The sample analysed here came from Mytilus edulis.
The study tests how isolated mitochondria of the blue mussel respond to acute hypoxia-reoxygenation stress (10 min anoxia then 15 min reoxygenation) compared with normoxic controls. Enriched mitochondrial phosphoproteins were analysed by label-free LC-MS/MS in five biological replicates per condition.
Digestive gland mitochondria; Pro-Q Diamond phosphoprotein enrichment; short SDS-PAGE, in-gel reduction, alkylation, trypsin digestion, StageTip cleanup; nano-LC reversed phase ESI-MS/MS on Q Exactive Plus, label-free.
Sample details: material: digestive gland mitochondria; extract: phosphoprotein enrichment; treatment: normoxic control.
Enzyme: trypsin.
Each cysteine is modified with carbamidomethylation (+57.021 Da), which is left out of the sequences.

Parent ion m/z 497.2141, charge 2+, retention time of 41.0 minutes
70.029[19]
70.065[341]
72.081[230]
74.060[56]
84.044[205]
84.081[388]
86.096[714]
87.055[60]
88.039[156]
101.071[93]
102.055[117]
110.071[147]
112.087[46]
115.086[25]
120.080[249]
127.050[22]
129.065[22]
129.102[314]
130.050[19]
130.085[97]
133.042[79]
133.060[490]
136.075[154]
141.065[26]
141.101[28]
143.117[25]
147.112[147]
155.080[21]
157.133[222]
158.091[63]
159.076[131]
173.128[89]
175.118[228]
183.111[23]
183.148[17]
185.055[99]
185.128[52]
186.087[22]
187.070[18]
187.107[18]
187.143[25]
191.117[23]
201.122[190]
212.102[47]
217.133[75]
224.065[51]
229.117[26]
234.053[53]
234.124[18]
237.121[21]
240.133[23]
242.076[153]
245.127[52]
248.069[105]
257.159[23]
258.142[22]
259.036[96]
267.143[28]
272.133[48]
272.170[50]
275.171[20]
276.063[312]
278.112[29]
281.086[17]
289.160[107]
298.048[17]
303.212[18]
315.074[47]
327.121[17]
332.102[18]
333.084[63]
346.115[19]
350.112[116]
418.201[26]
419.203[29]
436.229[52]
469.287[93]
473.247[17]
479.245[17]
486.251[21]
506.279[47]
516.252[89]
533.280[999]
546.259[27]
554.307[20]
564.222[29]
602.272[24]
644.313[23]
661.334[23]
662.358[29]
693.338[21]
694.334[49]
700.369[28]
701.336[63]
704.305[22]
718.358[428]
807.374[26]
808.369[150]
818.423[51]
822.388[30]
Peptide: DCGQPFGGR (prob. 99%)
Modifications: only the fixed ones | Chemical formula: C40H60N14O14S | Matched intensity: 40% | Cleavages seen: 6 of 8 | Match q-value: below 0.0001 | Protein match: PXN (MEDL_15330, A0A8S3R120) | Species: Mytilus edulis | Order not fixed by the main ion series: D1-C2
Peak labels:
- y1, 175.118
- y3, 289.160
- y4, 436.229
- y5, 533.280
- y5++, 267.143
- y6, 661.334
- y7, 718.358
- b2, 276.063
- b3, 333.084
- y1-NH3, 158.091
- y3-NH3, 272.133
- y4-NH3, 419.203
- y5-NH3, 516.252
- y6-NH3, 644.313
- y7-NH3, 701.336
- b3-H2O, 315.074
- a1, 88.039
- a2, 248.069
- internal CGQ, 346.115
- immonium P, 70.065
- immonium Q-NH3, 84.044
- immonium Q, 101.071
- immonium R-NH3, 112.087
- immonium F, 120.080
- immonium C(cam), 133.042